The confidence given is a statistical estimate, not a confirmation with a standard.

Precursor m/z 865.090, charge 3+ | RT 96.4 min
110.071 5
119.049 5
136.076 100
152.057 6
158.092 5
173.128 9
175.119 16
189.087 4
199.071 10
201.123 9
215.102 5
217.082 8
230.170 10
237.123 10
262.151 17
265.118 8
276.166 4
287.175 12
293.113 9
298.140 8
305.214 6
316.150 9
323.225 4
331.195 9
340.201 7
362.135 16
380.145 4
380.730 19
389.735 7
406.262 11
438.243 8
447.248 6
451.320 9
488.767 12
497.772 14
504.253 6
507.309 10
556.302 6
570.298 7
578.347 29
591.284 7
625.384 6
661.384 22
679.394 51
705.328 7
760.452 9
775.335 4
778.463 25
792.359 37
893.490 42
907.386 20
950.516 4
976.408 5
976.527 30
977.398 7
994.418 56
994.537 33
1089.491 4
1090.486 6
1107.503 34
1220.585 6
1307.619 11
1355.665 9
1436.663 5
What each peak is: 136.076 -> imm. Y, 158.092 -> y1-NH3, 173.128 -> internal TV-CO, 175.119 -> y1, 189.087 -> internal DT-CO, 199.071 -> internal DT-H2O, 201.123 -> internal TV, 215.102 -> internal VD, 217.082 -> internal DT, 237.123 -> internal TY-CO, 262.151 -> y2, 265.118 -> internal TY, 293.113 -> internal YE, 298.140 -> internal TVD-H2O, 305.214 -> cleaved tag, 316.150 -> internal TVD, 362.135 -> internal DTY-H2O, 380.145 -> internal DTY, 406.262 -> b1, 504.253 -> y4, 507.309 -> b2, 578.347 -> b3, 591.284 -> y5, 661.384 -> b4-H2O, 679.394 -> b4, 705.328 -> y6, 760.452 -> b5-H2O, 775.335 -> y7-NH3, 778.463 -> b5, 792.359 -> y7, 893.490 -> b6, 907.386 -> y8, 976.408 -> y9-H2O, 976.527 -> b7-H2O, 977.398 -> y9-NH3, 994.418 -> y9, 994.537 -> b7, 1089.491 -> y10-H2O, 1090.486 -> y10-NH3, 1107.503 -> y10, 1220.585 -> y11, 1307.619 -> y12, 1355.665 -> b10-H2O, 1436.663 -> y13
Match: [TMTpro]-TTATVDTYESLLSDSNSNQSR
Confidence: 99%
PTMs: a TMTpro tag on the N-terminus
Molecular formula: C100[13C]7H174N28[15N]2O44
Calculated mass: 2592.2476 Da
Share of listed intensity explained: 82%
Backbone bonds with an ion: 19 of 20
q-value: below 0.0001
Species: Homo sapiens
Stretches of unproven order: N18-Q19

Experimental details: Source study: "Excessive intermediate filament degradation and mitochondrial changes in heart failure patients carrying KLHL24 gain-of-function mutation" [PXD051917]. The sample was obtained from Homo sapiens. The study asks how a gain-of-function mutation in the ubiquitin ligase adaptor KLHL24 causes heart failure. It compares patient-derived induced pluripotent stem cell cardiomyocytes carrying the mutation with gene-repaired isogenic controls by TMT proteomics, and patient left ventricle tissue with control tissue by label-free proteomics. Cardiomyocytes were lysed in SDS, reduced, alkylated, digested with trypsin, labelled with TMTpro, pooled and split into 20 high-pH fractions. FFPE heart tissue was digested label-free. Both were run on nanoLC C18 with Orbitrap Exploris 480 DDA. Protease used: trypsin. Spectra were acquired by HCD fragmentation; the instrument was Orbitrap Exploris 480.